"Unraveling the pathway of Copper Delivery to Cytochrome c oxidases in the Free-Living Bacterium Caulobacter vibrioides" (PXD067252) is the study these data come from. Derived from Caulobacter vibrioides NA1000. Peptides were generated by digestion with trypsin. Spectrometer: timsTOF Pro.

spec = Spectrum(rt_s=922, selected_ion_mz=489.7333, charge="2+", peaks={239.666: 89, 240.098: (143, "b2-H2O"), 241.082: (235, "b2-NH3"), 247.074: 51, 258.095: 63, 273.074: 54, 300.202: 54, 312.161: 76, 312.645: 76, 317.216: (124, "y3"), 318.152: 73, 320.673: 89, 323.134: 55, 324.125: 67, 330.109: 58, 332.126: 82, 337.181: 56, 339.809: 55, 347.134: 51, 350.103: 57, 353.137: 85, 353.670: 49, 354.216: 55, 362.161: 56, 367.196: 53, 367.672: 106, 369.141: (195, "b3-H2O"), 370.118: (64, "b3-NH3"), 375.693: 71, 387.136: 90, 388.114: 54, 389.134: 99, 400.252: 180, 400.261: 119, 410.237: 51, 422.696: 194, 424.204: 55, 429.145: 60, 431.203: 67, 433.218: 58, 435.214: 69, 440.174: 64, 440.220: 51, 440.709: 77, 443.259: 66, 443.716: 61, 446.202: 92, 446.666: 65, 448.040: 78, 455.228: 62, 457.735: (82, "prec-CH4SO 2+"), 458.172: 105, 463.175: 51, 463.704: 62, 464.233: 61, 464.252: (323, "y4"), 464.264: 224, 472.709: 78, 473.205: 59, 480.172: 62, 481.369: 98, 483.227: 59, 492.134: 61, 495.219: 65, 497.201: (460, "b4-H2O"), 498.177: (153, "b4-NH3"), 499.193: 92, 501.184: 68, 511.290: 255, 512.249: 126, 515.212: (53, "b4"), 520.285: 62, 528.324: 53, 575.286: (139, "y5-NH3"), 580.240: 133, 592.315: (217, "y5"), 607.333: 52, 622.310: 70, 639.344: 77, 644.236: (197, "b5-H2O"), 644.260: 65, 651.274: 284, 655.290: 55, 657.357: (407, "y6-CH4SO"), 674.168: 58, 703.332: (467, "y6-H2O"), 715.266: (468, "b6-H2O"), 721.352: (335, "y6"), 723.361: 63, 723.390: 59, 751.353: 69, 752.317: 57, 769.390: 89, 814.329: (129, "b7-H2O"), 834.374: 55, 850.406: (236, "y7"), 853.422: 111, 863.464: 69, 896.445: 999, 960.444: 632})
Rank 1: QEEQM[Oxidation]AVK (prob. 0.99)
PTMs: oxidation on M5 | Formula: C39H67N11O16S | Monoisotopic mass: 977.4488 Da | Share of listed intensity explained: 36% | Backbone bonds with an ion: 5 of 7 | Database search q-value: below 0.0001 | Taxon: Caulobacter vibrioides | Neutral mass: 977.452 Da | Order taken from the database: A6-K8